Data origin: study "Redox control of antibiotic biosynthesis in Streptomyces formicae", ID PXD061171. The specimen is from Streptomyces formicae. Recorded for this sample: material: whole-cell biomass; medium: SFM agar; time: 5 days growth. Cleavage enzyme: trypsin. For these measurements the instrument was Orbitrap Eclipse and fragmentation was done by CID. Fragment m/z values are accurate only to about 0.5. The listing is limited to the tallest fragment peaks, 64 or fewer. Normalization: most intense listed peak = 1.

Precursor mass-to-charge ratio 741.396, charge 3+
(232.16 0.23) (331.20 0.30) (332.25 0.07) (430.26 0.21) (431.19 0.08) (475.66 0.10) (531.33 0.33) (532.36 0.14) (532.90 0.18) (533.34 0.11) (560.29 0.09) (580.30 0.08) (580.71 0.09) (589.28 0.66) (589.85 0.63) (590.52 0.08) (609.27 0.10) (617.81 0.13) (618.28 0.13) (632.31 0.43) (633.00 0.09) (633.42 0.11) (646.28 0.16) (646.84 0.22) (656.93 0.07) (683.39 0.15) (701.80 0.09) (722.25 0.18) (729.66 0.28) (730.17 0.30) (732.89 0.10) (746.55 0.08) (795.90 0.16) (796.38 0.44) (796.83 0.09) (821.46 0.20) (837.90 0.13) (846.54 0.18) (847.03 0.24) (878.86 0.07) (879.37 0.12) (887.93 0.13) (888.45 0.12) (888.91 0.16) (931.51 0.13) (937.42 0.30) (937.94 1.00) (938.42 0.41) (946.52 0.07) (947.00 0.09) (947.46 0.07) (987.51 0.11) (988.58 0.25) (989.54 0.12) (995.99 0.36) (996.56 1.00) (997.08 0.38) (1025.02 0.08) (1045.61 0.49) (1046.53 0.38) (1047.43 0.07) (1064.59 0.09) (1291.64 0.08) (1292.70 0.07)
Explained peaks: y2 (232.16) | y3 (331.20) | y4 (430.26) | y4 iso1 (431.19) | y5 (531.33) | y5 iso1 (532.36) | b8^2 (532.90) | b9^2 (589.28) | b10^2 (617.81) | y6 (632.31) | b11^2 (646.28) | y13^2 (701.80) | b5 (722.25) | b13^2 (796.38) | b6 (821.46) | b14^2 (846.54) | b15-H2O^2 (887.93) | y8 (931.51) | b16-H2O^2 (937.42) | b16^2 (946.52) | y9 (988.58) | y9 iso1 (989.54) | b17^2 (995.99) | b18^2 (1025.02) | y10 (1045.61) | y10 iso1 (1046.53) | b8 (1064.59) | b11 (1291.64) | b11 iso1 (1292.70)
Call: [TMTpro]-SDSGAVENLGGWLTTVVGR (0.99)
PTMs: a TMTpro tag on the N-terminus; Calculated monoisotopic mass: 2221.1664 Da; Share of listed intensity explained: 48%; Backbone bonds with an ion: 12 of 18; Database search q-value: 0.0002